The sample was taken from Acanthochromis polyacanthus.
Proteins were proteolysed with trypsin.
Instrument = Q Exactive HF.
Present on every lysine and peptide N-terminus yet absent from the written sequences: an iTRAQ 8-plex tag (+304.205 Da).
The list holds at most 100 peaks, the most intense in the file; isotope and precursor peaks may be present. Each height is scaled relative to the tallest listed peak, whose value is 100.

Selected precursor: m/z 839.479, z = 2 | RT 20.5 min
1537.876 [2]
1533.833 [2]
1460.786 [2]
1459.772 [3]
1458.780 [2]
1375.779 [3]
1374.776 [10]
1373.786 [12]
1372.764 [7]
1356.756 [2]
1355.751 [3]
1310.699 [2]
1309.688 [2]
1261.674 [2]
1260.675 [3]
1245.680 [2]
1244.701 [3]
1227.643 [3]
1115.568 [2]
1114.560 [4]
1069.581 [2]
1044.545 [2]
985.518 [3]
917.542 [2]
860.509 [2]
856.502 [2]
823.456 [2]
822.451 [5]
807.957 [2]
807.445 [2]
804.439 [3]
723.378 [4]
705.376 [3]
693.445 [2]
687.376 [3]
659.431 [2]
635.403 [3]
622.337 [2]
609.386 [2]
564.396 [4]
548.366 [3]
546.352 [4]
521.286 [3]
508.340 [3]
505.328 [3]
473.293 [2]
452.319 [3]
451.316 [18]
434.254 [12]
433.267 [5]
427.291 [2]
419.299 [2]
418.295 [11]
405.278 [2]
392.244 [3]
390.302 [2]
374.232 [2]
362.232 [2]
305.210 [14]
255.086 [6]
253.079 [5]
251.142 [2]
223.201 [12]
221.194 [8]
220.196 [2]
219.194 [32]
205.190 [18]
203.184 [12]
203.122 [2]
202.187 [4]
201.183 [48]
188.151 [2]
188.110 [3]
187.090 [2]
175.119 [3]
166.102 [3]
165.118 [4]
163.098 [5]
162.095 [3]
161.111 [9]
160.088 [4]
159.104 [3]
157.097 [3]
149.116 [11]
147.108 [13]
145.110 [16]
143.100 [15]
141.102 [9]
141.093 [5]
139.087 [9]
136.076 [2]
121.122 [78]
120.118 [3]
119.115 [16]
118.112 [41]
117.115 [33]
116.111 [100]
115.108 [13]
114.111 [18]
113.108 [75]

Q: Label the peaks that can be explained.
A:
  113.108 reporter
  114.111 reporter
  115.108 reporter
  116.111 reporter
  117.115 reporter
  118.112 reporter
  119.115 reporter
  120.118 reporter
  121.122 reporter
  136.076 imm. Y
  305.210 intact tag
  434.254 b1+
  451.316 y1+
  452.319 y1+ isotope
  521.286 b2+
  564.396 y2+
  622.337 b3+
  693.445 y3+
  705.376 b4-H2O+
  723.378 b4+
  804.439 b5-H2O+
  822.451 b5+
  823.456 b5+ isotope
  856.502 y4+
  985.518 b6+
  1114.560 b7+
  1115.568 b7+ isotope
  1227.643 b8+
  1244.701 y8+

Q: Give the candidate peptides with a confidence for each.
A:
1) ESTTVYELK 99%

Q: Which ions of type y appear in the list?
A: y1, y2, y3, y4 and y8.

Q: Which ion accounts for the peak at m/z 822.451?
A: The signal at m/z 822.451 corresponds to b5+, namely the first 5 residues (ESTTV), charge 1+.